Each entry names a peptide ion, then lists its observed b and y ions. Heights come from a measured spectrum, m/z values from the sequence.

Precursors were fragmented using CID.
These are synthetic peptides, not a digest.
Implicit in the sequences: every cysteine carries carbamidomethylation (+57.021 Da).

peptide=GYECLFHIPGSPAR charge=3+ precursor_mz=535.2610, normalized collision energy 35
215.624  1 = y4 2+
221.092  11 = b2
292.661  20 = y6 2+
343.209  4 = y3
349.203  3 = y7 2+
350.135  4 = b3
417.733  18 = y8 2+
430.241  2 = y4
454.192  5 = b7 2+
487.262  11 = y5
491.267  27 = y9 2+
510.165  2 = b4
510.734  15 = b8 2+
547.809  10 = y10 2+
559.260  5 = b9 2+
584.315  36 = y6
587.771  2 = b10 2+
623.249  7 = b5
627.824  28 = y11 2+
631.287  5 = b11 2+
692.346  100 = y12 2+
697.399  2 = y7
770.318  6 = b6
907.377  6 = b7
1020.461  8 = b8

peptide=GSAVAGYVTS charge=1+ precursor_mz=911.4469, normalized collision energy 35
386.203  2 = b5
443.225  2 = b6
469.229  2 = y4
526.251  3 = y5
597.288  21 = y6
606.288  38 = b7
696.356  6 = y7
705.357  100 = b8
767.393  3 = y8
806.404  81 = b9

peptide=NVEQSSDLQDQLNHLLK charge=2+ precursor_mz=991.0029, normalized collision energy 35
343.161  11 = b3
373.281  15 = y3
471.220  12 = b4
510.340  30 = y4
554.809  2 = y9 2+
558.252  15 = b5
611.351  9 = y10 2+
624.383  46 = y5
645.284  5 = b6
712.381  8 = y12 2+
737.467  39 = y6
755.897  23 = y13 2+
760.311  24 = b7
804.866  5 = b14 2+
819.926  29 = y14 2+
861.408  7 = b15 2+
865.525  83 = y7
873.395  23 = b8
884.447  100 = y15 2+
917.950  25 = b16 2+
933.981  19 = y16 2+
980.552  78 = y8
1001.453  8 = b9
1108.611  66 = y9
1116.480  34 = b10
1221.695  90 = y10
1244.539  10 = b11
1336.722  42 = y11
1357.623  11 = b12
1423.754  48 = y12
1471.666  8 = b13
1510.786  67 = y13
1608.725  18 = b14
1638.845  10 = y14
1721.809  18 = b15
1767.887  9 = y15
1834.893  9 = b16

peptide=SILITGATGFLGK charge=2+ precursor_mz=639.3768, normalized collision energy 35
201.123  10 = b2
204.134  6 = y2
314.207  37 = b3
317.218  7 = y3
426.235  1 = y9 2+
427.292  24 = b4
464.287  13 = y4
482.777  2 = y10 2+
521.308  26 = y5
528.339  25 = b5
539.319  35 = y11 2+
585.361  6 = b6
622.356  23 = y6
656.398  5 = b7
693.393  15 = y7
750.414  74 = y8
757.445  14 = b8
814.467  5 = b9
851.462  100 = y9
961.535  7 = b10
964.546  35 = y10
1074.619  15 = b11
1077.630  27 = y11
1131.641  3 = b12

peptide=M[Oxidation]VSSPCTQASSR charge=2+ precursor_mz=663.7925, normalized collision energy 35
247.111  27 = b2
262.151  4 = y2
334.143  12 = b3
349.183  13 = y3
405.182  2 = y7 2+
420.220  18 = y4
421.175  18 = b4
453.709  15 = y8 2+
497.225  4 = y9 2+
518.228  1 = b5
540.741  8 = y10 2+
548.279  11 = y5
590.275  1 = y11 2+
649.326  13 = y6
678.259  1 = b6
779.306  3 = b7
809.357  4 = y7
906.410  100 = y8
907.365  57 = b8
978.402  5 = b9
993.442  36 = y9
1065.434  4 = b10
1080.474  63 = y10
1152.466  2 = b11
1179.542  2 = y11

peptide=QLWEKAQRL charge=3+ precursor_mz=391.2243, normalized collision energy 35
308.200  25 = y5 2+
372.722  58 = y6 2+
465.761  100 = y7 2+

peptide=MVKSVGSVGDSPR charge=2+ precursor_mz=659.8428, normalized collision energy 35
231.116  2 = b2
272.172  3 = y2
315.664  2 = y6 2+
359.211  38 = b3
446.243  11 = b4
474.231  4 = y4
531.252  20 = y5
545.312  98 = b5
594.323  5 = y12 2+
602.333  5 = b6
630.321  8 = y6
689.365  3 = b7
717.353  14 = y7
774.374  75 = y8
788.433  8 = b8
845.455  2 = b9
873.442  33 = y9
960.474  100 = y10
1047.514  2 = b11
1088.569  11 = y11